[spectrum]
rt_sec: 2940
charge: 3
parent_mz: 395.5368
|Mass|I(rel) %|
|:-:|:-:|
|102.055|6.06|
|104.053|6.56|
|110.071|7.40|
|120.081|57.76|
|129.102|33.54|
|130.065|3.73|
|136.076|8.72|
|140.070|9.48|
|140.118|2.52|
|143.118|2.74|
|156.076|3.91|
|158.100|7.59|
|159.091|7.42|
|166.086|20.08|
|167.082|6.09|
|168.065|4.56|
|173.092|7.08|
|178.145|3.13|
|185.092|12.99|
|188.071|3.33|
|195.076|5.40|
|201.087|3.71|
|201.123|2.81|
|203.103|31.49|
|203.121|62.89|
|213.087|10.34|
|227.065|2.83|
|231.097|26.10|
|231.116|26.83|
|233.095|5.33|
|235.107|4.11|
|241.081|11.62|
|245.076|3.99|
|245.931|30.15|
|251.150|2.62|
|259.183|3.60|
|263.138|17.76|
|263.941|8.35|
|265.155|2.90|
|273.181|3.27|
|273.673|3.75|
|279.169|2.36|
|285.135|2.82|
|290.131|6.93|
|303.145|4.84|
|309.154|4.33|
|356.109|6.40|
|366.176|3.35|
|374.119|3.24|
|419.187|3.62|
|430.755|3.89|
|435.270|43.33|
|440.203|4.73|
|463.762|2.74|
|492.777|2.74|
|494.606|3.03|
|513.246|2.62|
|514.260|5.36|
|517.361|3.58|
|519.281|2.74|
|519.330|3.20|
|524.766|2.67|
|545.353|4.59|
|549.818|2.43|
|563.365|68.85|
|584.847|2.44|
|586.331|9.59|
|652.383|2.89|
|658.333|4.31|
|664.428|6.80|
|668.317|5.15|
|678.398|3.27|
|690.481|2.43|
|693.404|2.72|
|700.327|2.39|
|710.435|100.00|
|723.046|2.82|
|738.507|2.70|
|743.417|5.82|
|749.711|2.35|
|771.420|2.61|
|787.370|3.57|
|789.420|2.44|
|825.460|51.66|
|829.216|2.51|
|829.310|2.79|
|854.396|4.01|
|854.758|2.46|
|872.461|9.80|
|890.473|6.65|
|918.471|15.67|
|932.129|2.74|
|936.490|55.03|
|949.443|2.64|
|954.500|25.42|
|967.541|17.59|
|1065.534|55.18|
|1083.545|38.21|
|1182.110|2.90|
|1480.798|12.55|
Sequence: TEEDFKRLF
Match confidence: 95%
Modified residues: none
Elemental formula: C54H81N13O17
Calculated monoisotopic mass: 1183.5873 Da
Mass error: +1.0 ppm
Bond coverage: 8 of 8
From protein: Paraspeckle component 1 (PSPC1, Q8WXF1)
Observed mass: 1183.589 Da
Assigned peaks:
166.086,y1
279.169,y2
435.270,y3
563.365,y4
710.435,y5
825.460,y6
954.500,y7
1083.545,y8
231.097,b2
545.353,y4-H2O
273.673,y4-NH3++
693.404,y5-NH3
936.490,y7-H2O
1065.534,y8-H2O
213.087,b2-H2O
203.103,a2
227.065,ED-H2O internal
245.076,ED internal
356.109,EED-H2O internal
374.119,EED internal
102.055,E immonium
120.081,F immonium

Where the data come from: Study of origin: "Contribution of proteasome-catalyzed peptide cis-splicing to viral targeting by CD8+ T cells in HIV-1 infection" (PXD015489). In terms of species, the sample is from Homo sapiens. The sample: strain: C8166; material: T cell line cells; treatment: uninfected; extract: HLA class I-bound peptides (W6/32 immunoprecipitation). The peptides were analyzed without enzymatic digestion. The peptides were measured on Orbitrap Fusion Lumos.